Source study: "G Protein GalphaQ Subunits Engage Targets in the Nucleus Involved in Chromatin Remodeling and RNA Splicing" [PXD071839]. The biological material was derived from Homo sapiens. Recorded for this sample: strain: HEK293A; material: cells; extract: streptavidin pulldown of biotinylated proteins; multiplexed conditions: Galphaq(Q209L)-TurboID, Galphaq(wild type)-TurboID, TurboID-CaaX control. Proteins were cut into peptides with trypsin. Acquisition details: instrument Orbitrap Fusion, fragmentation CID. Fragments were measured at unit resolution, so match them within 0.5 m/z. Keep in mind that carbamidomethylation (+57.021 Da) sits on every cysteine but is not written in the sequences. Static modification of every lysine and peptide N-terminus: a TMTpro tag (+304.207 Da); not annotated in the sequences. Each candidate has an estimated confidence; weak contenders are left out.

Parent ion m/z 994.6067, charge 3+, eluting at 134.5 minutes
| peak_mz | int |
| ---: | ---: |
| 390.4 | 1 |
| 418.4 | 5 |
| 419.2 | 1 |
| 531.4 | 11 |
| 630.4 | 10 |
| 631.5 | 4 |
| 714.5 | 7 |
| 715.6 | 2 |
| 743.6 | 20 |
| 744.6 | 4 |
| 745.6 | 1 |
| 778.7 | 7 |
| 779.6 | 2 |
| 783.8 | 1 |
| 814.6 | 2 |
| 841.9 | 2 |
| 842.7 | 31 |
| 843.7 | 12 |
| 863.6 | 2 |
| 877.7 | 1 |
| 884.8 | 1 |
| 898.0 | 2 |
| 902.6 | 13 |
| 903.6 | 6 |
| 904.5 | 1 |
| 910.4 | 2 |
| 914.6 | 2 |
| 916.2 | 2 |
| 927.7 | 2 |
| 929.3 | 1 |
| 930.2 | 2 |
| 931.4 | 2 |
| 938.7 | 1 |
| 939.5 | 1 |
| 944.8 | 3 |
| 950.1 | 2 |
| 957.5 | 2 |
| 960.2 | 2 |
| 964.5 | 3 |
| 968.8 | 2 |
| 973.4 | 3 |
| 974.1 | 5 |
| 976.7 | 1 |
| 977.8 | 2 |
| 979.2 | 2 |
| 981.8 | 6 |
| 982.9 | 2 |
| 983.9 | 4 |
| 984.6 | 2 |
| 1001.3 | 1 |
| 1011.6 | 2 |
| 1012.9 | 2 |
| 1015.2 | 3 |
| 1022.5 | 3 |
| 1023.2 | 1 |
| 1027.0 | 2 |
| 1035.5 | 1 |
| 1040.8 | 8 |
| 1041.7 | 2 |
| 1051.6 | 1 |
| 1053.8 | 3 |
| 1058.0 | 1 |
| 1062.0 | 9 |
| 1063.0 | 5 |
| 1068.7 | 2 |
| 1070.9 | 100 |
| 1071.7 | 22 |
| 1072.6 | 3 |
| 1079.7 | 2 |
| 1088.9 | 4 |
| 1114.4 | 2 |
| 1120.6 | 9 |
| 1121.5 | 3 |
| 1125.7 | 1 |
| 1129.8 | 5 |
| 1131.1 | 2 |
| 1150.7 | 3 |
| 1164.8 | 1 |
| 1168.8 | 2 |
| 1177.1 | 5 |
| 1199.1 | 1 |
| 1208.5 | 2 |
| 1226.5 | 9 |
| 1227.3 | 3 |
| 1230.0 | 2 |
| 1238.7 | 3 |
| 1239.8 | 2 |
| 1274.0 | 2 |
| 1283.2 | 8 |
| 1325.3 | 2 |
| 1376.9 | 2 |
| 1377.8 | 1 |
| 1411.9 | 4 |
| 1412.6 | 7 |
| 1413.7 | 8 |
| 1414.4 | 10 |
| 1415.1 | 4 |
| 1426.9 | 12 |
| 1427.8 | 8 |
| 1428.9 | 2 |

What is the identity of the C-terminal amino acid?
It is arginine (R).

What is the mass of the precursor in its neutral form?
First m/z − 1.00728, then × 3: 2980.798 Da.

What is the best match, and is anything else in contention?
LIVLVPPSKPTVNIPSSATIGNR
ID confidence: almost certain, 99%

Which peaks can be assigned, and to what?
418.4 is b1, 419.2 is b1 M+1, 531.4 is b2, 630.4 is b3, 743.6 is b4, 744.6 is b4 M+1, 842.7 is b5, 843.7 is b5 M+1, 902.6 is y9, 903.6 is y9 M+1, 930.2 is y15^2+, 1040.8 is b14^2+, 1062.0 is y18-18^2+, 1070.9 is y18^2+, 1120.6 is y19^2+, 1129.8 is y11, 1226.5 is y21^2+, 1283.2 is y22^2+, 1426.9 is y14, 1427.8 is y14 M+1